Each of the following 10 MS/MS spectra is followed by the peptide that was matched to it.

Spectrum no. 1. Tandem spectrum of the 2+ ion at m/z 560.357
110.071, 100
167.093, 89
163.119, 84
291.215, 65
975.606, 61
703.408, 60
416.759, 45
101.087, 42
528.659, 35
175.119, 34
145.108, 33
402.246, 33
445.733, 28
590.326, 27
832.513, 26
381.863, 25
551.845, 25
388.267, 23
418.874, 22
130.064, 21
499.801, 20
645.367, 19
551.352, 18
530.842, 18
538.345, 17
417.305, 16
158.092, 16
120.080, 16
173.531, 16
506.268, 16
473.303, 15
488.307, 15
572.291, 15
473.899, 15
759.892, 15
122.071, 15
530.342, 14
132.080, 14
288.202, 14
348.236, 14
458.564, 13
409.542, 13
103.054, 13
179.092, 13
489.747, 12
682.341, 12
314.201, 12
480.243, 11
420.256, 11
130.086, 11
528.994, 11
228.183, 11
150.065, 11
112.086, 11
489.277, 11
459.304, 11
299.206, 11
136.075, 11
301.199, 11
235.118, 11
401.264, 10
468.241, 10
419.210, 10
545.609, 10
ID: (itraq4)-K(itraq4)LTSNLR (0.99)
What each peak is:
112.09 immonium R-NH3
145.11 whole tag
158.09 y1-NH3
175.12 y1
288.20 y2
402.25 y3
416.76 b5++
417.31 b1
473.30 b6++
489.28 y4
551.35 prec-H2O++
551.85 prec-NH3++
590.33 y5
703.41 y6
832.51 b5

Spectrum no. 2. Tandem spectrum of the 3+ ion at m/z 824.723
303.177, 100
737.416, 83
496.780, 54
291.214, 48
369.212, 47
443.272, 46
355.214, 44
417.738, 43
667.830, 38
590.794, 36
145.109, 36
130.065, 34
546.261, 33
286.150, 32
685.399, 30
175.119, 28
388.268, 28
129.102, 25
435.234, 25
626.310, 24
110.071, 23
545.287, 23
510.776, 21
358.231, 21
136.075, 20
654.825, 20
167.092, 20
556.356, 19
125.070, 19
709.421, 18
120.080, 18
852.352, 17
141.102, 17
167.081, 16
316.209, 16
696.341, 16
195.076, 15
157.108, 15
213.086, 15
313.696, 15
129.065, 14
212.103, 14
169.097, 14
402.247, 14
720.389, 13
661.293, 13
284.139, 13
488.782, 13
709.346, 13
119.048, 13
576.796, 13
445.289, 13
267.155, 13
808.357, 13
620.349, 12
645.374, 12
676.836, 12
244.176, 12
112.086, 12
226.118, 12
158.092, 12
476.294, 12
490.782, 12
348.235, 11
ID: (itraq4)-GRPGPQPWC(cam)ATTPNFDQDQR (0.99)
What each peak is:
112.09 immonium R-NH3
120.08 immonium F
145.11 whole tag
157.11 y1-H2O
158.09 y1-NH3
175.12 y1
286.15 y2-NH3
303.18 y2
358.23 b2
369.21 b6++
417.74 b7++
510.78 b8++
546.26 y4
590.79 b9++
626.31 b10++
661.29 y5
667.83 b11-H2O++
676.84 b11++
709.42 a6
720.39 b6-NH3
737.42 b6
808.36 y6

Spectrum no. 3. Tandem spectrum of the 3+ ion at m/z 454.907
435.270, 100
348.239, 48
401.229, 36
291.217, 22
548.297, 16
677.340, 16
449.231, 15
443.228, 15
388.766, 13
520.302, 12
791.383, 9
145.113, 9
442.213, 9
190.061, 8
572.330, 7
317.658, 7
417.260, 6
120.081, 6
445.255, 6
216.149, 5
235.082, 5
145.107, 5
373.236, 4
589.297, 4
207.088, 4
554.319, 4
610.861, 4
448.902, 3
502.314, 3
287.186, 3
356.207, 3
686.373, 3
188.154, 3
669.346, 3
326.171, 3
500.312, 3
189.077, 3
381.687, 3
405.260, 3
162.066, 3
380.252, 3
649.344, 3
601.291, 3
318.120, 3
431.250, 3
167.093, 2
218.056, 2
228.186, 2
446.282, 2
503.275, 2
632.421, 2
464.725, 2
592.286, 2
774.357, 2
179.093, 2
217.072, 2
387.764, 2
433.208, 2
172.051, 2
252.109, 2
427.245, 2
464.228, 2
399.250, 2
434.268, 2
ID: (itraq4)-AANFENHSGK(itraq4) (0.99)
What each peak is:
120.08 immonium F
188.15 a1
216.15 b1
252.11 NH internal
287.19 b2
291.22 y1
348.24 y2
373.24 a3
401.23 b3
417.26 y3-H2O
435.27 y3
448.90 prec-H2O+++
449.23 prec-NH3+++
464.73 b7++
520.30 a4
548.30 b4
554.32 y4-H2O
572.33 y4
649.34 a5
669.35 y5-NH3
677.34 b5
686.37 y5
774.36 b6-NH3
791.38 b6

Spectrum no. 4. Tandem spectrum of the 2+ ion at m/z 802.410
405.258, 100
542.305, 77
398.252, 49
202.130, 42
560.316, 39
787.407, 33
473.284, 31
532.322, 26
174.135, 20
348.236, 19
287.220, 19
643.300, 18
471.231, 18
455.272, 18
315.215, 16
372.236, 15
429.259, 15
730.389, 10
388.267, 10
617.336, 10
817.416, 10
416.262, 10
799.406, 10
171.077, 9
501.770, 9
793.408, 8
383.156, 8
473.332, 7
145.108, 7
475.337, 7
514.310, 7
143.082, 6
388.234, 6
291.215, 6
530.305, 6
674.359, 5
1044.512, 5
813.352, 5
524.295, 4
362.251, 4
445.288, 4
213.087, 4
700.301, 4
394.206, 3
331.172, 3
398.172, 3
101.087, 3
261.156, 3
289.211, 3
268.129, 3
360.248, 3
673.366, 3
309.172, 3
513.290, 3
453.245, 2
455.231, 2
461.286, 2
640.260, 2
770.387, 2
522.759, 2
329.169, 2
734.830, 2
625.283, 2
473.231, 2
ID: (itraq4)-GLGGSDGEPASGSPK(itraq4) (0.98)
What each peak is:
145.11 whole tag
174.14 a1
202.13 b1
287.22 a2
291.22 y1
315.22 b2
372.24 b3
388.27 y2
429.26 b4
514.31 y4-H2O
532.32 y4
673.37 y6-NH3
793.41 prec-H2O++

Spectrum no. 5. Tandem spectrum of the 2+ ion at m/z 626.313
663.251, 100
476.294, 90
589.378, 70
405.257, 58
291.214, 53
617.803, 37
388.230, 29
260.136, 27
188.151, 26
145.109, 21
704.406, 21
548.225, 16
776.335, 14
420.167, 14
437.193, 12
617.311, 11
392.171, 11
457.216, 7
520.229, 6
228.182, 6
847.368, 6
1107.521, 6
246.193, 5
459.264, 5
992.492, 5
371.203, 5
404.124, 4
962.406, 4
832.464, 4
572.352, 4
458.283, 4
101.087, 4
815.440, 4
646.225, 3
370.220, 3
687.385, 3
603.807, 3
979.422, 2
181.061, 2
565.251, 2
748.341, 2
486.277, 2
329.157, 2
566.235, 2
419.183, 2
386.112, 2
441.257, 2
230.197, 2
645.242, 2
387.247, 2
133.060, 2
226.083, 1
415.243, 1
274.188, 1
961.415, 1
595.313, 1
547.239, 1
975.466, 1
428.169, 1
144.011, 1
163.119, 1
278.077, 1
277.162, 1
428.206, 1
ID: (itraq4)-DC(cam)QDIANK(itraq4) (0.99)
What each peak is:
145.11 whole tag
260.14 b1
274.19 y1-NH3
291.21 y1
387.25 y2-H2O
388.23 y2-NH3
392.17 a2
404.12 C(cam)QD internal
405.26 y2
420.17 b2
458.28 y3-H2O
459.26 y3-NH3
476.29 y3
520.23 a3
548.23 b3
572.35 y4-NH3
589.38 y4
617.31 prec-H2O++
617.80 prec-NH3++
645.24 b4-H2O
646.23 b4-NH3
663.25 b4
687.39 y5-NH3
704.41 y5
748.34 a5
776.34 b5
815.44 y6-NH3
832.46 y6
847.37 b6
961.42 b7
975.47 y7-NH3
992.49 y7

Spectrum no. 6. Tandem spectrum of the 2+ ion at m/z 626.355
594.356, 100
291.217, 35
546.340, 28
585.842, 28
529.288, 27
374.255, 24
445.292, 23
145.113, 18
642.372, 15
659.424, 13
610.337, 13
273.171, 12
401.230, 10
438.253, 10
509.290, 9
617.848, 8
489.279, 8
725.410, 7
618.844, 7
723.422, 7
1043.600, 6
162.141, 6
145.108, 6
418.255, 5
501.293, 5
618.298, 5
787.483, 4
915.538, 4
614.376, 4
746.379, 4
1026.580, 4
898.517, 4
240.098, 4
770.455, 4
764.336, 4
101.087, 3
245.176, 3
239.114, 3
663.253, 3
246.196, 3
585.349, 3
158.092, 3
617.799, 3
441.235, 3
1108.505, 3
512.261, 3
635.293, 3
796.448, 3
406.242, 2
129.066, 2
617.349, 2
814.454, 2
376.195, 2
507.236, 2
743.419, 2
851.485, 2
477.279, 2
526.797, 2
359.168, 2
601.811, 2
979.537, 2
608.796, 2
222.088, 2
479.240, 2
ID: (itraq4)-QQQLTAM(ox)K(itraq4) (0.99)
What each peak is:
245.18 a1
273.17 b1
291.22 y1
374.26 y2-CH4SO
401.23 b2
438.25 y2
445.29 y3-CH4SO
501.29 a3
509.29 y3
512.26 b3-NH3
529.29 b3
546.34 y4-CH4SO
594.36 prec-CH4SO++
610.34 y4
614.38 a4
617.35 prec-H2O++
617.85 prec-NH3++
642.37 b4
659.42 y5-CH4SO
723.42 y5
725.41 b5-H2O
743.42 b5
787.48 y6-CH4SO
796.45 b6-H2O
814.45 b6
851.49 y6
915.54 y7-CH4SO
979.54 y7

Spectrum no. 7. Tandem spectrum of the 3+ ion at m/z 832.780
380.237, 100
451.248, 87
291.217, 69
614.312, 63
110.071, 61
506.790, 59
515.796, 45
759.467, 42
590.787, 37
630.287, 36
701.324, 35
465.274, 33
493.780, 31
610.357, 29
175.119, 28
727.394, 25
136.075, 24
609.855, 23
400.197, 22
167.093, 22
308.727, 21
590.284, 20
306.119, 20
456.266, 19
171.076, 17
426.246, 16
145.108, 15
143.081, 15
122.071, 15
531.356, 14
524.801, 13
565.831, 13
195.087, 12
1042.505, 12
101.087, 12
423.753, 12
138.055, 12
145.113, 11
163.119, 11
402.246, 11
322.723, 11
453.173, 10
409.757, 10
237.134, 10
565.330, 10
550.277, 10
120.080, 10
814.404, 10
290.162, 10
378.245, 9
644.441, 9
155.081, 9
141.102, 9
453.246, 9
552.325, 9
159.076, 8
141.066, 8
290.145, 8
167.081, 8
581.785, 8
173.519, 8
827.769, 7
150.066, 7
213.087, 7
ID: (itraq4)-K(itraq4)NLDSTTVAVHGEEIYC(cam)K(itraq4) (0.99)
What each peak is:
110.07 immonium H
136.08 immonium Y
167.09 HG-CO internal
195.09 HG internal
237.13 VH internal
291.22 y1
322.72 b3++
380.24 b4++
423.75 b5++
451.25 y2
453.17 HGEE internal
465.27 b6-H2O++
515.80 b7-H2O++
524.80 b7++
531.36 b2
565.33 b8-H2O++
565.83 b8-H2O++ isotope
590.28 y8++
609.86 b9++
610.36 b9++ isotope
614.31 y3
644.44 b3
727.39 y4
759.47 b4
1042.51 y7

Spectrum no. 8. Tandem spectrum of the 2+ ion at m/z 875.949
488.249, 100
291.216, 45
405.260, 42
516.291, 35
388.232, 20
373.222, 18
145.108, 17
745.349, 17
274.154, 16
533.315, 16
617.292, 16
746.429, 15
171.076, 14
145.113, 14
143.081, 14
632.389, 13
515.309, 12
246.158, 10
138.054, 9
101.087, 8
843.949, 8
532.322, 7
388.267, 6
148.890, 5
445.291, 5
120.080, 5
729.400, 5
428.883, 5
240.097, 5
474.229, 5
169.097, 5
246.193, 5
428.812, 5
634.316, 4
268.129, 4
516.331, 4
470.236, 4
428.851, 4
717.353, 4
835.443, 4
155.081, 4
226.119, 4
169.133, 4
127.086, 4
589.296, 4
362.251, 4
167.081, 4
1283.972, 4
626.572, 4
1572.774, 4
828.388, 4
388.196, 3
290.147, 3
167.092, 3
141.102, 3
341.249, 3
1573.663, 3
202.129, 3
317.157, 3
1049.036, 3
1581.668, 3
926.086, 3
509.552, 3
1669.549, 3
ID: (itraq4)-EVDEQM(ox)LNVQNK(itraq4) (0.99)
What each peak is:
246.16 a1
274.15 b1
291.22 y1
373.22 b2
388.23 y2-NH3
405.26 y2
470.24 b3-H2O
488.25 b3
515.31 y3-H2O
516.29 y3-NH3
533.32 y3
589.30 a4
617.29 b4
632.39 y4
717.35 a5
729.40 y5-NH3
745.35 b5
746.43 y5
828.39 b6-CH4SO
843.95 prec-CH4SO++

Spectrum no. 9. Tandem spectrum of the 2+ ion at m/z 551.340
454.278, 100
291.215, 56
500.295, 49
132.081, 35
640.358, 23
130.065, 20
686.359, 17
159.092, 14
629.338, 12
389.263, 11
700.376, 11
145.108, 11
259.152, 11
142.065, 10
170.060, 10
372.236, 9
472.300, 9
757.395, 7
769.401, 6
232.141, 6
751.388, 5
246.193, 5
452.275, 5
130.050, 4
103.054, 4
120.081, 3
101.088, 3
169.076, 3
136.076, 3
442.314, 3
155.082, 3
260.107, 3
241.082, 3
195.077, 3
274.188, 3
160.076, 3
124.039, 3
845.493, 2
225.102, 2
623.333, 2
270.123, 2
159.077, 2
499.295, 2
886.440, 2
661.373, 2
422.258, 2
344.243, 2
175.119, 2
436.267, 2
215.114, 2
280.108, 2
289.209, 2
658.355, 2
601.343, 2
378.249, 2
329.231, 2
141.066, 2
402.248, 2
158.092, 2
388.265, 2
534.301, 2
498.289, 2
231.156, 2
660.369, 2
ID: (itraq4)-IALVITDGR (0.90)
What each peak is:
145.11 whole tag
158.09 y1-NH3
175.12 y1
215.11 y2-NH3
232.14 y2
329.23 b2
442.31 b3
660.37 y6

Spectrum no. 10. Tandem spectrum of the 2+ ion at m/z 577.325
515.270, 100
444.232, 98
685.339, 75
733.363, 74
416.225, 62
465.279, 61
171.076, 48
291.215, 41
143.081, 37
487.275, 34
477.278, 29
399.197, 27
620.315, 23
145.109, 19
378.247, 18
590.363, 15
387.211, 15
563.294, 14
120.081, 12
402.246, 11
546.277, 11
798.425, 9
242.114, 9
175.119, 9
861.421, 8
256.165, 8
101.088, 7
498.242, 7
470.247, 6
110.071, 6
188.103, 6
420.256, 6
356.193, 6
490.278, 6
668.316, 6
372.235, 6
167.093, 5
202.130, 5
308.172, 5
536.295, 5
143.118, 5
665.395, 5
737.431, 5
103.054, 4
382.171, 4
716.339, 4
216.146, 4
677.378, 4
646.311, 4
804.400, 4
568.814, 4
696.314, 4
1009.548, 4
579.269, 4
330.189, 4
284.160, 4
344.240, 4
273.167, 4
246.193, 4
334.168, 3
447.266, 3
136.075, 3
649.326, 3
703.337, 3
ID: (itraq4)-ANSFLGEK(itraq4) (0.90)
What each peak is:
120.08 immonium F
145.11 whole tag
216.15 b1
291.22 y1
330.19 b2
402.25 y2-H2O
420.26 y2
477.28 y3
546.28 b4-H2O
568.81 prec-NH3++
590.36 y4
677.38 b5
737.43 y5

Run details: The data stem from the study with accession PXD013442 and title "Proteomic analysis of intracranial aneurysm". Sample species: Homo sapiens. Sample details: material: brain vessel tissue; groups in itraq mix: control and three intracranial aneurysm subgroups (pooled). Proteins were cut into peptides with trypsin. Fragment spectra were generated by HCD and measured on LTQ Orbitrap.